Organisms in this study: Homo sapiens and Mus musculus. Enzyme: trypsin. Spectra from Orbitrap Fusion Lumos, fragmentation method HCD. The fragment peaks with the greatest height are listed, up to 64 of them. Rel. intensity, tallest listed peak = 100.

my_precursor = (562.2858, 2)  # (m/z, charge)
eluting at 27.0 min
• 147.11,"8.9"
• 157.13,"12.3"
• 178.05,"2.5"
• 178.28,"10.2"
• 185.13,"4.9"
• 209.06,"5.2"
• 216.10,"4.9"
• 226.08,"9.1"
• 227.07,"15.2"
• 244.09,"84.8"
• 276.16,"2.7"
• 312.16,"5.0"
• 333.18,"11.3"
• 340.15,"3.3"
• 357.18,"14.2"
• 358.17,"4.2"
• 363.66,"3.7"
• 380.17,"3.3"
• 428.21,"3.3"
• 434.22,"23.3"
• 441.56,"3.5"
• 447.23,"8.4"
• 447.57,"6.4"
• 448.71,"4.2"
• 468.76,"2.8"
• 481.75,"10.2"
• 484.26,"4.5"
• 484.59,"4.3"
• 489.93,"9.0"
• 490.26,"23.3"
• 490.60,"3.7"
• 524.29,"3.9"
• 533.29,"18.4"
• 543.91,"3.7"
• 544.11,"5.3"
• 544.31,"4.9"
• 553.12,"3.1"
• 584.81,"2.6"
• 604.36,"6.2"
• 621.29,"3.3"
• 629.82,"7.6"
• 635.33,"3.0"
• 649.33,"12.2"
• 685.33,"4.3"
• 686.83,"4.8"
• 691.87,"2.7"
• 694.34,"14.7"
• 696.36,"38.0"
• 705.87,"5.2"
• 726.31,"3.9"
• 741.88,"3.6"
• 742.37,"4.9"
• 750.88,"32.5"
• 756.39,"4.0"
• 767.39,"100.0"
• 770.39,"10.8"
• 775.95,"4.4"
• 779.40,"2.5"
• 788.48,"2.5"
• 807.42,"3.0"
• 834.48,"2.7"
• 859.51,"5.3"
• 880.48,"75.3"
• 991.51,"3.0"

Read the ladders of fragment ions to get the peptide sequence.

The precursor ion at m/z 562.2858 carries charge 2+, so its neutral mass is 1122.557 Da.

y-ion ladder, read starting at the C-terminus, from H2O plus a proton (19.018):
y1 147.11: +128.09 = K
y2 276.16: +129.05 = E
y3 333.18: +57.02 = G
y4 434.22: +101.04 = T
y5 533.29: +99.07 = V
y6 696.36: +163.07 = Y
y7 767.39: +71.03 = A
y8 880.48: +113.09 = L/I
What is left from the last y ion to MH+: 243.08 = possibly D + Q, or E + N, or G + W

With a proton (1.007) as the starting point, the b ladder from the N-terminus reads:
b2 244.09: +243.08 = possibly D + Q, or E + N, or G + W
b3 357.18: +113.09 = L/I
b4 428.21: +71.03 = A

Sequence with mass gaps: [gap 243.08]LAYVTGEK. Read L as L or I.

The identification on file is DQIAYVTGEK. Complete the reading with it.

DQ weighs 243.086, for the gap of 243.08.
Peptide mass: 1122.556 Da (calculated).

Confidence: near certain, 99%
Marked peaks: {"147.11": "y1", "157.13": "internal IA-CO", "185.13": "internal IA", "216.10": "a2", "226.08": "b2-H2O", "227.07": "b2-NH3", "244.09": "b2", "276.16": "y2", "333.18": "y3", "340.15": "b3-NH3", "357.18": "b3", "428.21": "b4", "434.22": "y4", "533.29": "y5", "696.36": "y6", "767.39": "y7", "880.48": "y8", "991.51": "y9-NH3"}